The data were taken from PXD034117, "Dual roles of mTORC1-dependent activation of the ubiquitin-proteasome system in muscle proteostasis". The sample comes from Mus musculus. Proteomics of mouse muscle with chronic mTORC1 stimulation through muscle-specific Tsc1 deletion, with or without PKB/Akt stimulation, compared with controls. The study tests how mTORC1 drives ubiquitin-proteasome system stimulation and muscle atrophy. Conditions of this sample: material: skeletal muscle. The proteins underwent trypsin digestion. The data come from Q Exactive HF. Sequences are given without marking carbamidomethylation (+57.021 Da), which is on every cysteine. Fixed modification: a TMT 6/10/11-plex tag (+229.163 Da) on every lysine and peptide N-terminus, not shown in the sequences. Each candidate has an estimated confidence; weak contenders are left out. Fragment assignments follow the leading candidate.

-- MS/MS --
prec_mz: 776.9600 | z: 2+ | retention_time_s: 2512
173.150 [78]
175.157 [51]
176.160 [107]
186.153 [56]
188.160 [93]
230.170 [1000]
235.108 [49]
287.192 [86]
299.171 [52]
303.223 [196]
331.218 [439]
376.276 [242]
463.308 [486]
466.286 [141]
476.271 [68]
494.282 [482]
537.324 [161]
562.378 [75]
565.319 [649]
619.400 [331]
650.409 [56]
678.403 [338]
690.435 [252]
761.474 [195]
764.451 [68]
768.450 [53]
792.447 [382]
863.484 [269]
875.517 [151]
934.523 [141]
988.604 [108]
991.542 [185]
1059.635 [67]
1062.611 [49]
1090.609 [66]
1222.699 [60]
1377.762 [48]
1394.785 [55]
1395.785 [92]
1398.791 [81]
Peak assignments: {"376.276": "y1", "463.308": "y2", "562.378": "y3", "619.400": "y4", "690.435": "y5", "761.474": "y6", "875.517": "y7", "988.604": "y8", "1059.635": "y9", "1222.699": "y10", "331.218": "b1", "494.282": "b2", "565.319": "b3", "678.403": "b4", "792.447": "b5", "863.484": "b6", "934.523": "b7", "991.542": "b8", "1090.609": "b9", "476.271": "b2-H2O", "303.223": "a1", "466.286": "a2", "537.324": "a3", "650.409": "a4", "764.451": "a5", "1062.611": "a9", "768.450": "precursor-NH3++", "235.108": "internal YA", "299.171": "internal ALN", "230.170": "cleaved tag"}
Top hit: TYALNAAGVSK - almost certain
PTMs: only the fixed ones; Share of listed intensity explained: 90%; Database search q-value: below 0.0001; Observed mass: 1551.905 Da; Order not fixed by the main ion series: none